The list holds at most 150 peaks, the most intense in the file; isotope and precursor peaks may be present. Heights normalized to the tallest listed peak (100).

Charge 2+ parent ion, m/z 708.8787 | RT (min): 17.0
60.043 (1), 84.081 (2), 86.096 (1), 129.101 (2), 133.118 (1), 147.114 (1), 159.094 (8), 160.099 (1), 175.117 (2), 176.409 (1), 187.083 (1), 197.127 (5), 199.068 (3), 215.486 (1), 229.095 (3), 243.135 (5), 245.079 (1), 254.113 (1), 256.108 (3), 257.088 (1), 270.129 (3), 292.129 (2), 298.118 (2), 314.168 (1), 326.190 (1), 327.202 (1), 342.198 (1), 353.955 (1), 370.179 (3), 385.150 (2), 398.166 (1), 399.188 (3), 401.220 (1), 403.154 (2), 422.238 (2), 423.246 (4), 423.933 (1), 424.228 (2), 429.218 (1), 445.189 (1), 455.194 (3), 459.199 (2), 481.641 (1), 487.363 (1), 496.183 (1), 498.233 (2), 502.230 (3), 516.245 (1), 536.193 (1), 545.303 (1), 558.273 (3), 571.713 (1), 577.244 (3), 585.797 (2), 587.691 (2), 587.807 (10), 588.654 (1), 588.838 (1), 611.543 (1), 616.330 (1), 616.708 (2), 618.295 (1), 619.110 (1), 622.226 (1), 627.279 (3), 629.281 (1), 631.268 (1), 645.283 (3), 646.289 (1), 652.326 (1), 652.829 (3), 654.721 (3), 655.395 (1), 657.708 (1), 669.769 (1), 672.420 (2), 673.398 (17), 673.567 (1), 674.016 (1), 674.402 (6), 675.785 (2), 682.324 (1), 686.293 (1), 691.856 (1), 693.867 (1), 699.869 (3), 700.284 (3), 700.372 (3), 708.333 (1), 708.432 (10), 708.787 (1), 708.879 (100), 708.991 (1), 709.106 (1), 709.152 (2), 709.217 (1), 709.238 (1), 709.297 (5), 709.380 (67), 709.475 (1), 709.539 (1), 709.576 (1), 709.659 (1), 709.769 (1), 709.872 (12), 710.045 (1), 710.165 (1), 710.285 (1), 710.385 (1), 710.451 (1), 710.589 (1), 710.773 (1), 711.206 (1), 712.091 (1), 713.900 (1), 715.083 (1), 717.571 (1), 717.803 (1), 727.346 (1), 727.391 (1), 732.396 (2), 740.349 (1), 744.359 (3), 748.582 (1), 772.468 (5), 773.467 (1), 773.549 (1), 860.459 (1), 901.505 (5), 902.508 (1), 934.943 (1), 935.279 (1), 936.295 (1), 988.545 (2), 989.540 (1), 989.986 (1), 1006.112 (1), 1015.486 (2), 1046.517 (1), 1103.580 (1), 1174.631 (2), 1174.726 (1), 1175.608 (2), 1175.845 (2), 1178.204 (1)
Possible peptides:
* LEWSEVPSSVRK (99%)
Formula: C63H101N17O20; Explained intensity: 45%; Backbone bonds with an ion: 8 of 11; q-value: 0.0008; Neutral mass: 1415.743 Da
Annotation:
| m/z | ion |
|---|---|
| 147.114 | y1 |
| 673.398 | y6 |
| 772.468 | y7 |
| 901.505 | y8 |
| 988.545 | y9 |
| 1174.631 | y10 |
| 587.807 | y10++ |
| 652.326 | y11++ |
| 243.135 | b2 |
| 429.218 | b3 |
| 516.245 | b4 |
| 645.283 | b5 |
| 744.359 | b6 |
| 1015.486 | b9 |
| 129.101 | y1-H2O |
| 655.395 | y6-H2O |
| 498.233 | b4-H2O |
| 627.279 | b5-H2O |
| 401.220 | a3 |
| 699.869 | p-H2O++ |
| 700.372 | p-NH3++ |
| 708.879 | p++ |
| 502.230 | internal WSEV |
| 84.081 | immonium K-NH3 |
| 86.096 | immonium L/I |
| 159.094 | immonium W |
| 160.099 | immonium W 13C |
| 646.289 | b5 13C |
| 674.402 | y6 13C |
| 773.467 | y7 13C |
| 902.508 | y8 13C |
| 989.540 | y9 13C |

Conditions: The protease here was trypsin. Precursors were fragmented using CID.